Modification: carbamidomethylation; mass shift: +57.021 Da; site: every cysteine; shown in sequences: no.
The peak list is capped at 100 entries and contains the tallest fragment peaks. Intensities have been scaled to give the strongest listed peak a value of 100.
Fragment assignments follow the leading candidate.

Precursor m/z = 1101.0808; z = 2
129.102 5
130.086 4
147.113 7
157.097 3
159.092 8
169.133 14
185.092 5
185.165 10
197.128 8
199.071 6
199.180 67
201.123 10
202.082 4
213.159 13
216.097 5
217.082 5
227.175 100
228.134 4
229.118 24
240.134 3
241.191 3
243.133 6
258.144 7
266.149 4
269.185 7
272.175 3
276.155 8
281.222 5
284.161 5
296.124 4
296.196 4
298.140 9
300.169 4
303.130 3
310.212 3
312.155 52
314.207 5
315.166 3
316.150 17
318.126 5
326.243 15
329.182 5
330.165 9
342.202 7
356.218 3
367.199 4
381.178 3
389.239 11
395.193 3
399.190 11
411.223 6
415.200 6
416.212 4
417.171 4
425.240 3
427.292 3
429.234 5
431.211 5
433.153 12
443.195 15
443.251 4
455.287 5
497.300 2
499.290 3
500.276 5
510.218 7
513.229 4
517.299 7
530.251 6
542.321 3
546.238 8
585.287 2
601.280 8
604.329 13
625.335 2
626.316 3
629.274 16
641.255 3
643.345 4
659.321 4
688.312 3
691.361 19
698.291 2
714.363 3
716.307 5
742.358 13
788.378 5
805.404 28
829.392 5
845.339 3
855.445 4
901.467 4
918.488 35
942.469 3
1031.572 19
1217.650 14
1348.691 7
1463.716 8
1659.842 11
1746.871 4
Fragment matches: 147.113 is y1 +K, 276.155 is y2 +E, 389.239 is y3 +L, 517.299 is y4 +Q, 604.329 is y5 +S, 691.361 is y6 +S, 805.404 is y7 +N, 918.488 is y8 +L, 1031.572 is y9 +I, 1217.650 is y10 +W, 1348.691 is y11 +M, 1463.716 is y12 +D, 1659.842 is y14 +PV, 1746.871 is y15 +S, 227.175 is b2 +LL, 326.243 is b3 +V, 455.287 is b4 +E, 542.321 is b5 +S, 129.102 is y1-H2O, 130.086 is y1-NH3, 258.144 is y2-H2O, 499.290 is y4-H2O, 500.276 is y4-NH3, 788.378 is y7-NH3, 901.467 is y8-NH3, 199.180 is a2, 427.292 is a4, 157.097 is int(SP-CO), 169.133 is int(PV-CO), 185.092 is int(SP), 185.165 is int(LV-CO), 197.128 is int(PV), 199.071 is int(ES-H2O), 201.123 is int(VE-CO), 202.082 is int(NS), 213.159 is int(LV), 216.097 is int(SQ), 217.082 is int(ES), 228.134 is int(LN), 229.118 is int(VE), 243.133 is int(LE), 266.149 is int(SPV-H2O), 272.175 is int(WI-CO), 284.161 is int(SPV), 298.140 is int(VES-H2O), 300.169 is int(WI), 303.130 is int(SSQ), 312.155 is int(PVD), 315.166 is int(LNS), 316.150 is int(VES), 318.126 is int(MW), 329.182 is int(SQL), 342.202 is int(LVE), 416.212 is int(SSQL), 417.171 is int(NSSQ), 429.234 is int(LVES), 431.211 is int(MWI), 433.153 is int(DMW), 443.195 is int(PVDM), 546.238 is int(DMWI), 629.274 is int(PVDMW), 742.358 is int(PVDMWI), 159.092 is Imm-W
Peptide: LLVESPVDMWILNSSQLEK
Reliability: 0.99
Mods: none
Elemental formula: C99H161N23O31S
Calculated monoisotopic mass: 2200.1450 Da
Cleavages seen: 16 of 18
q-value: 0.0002
Taxon: Treponema denticola
Stretches of unproven order: P6-V7

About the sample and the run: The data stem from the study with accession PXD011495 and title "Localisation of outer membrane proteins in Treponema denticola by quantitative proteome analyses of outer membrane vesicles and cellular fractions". Organism of origin: Treponema denticola ATCC 35405. Recorded for this sample: strain: ATCC 35405. The peptides come from proteins digested with trypsin. MS/MS acquired on Q Exactive.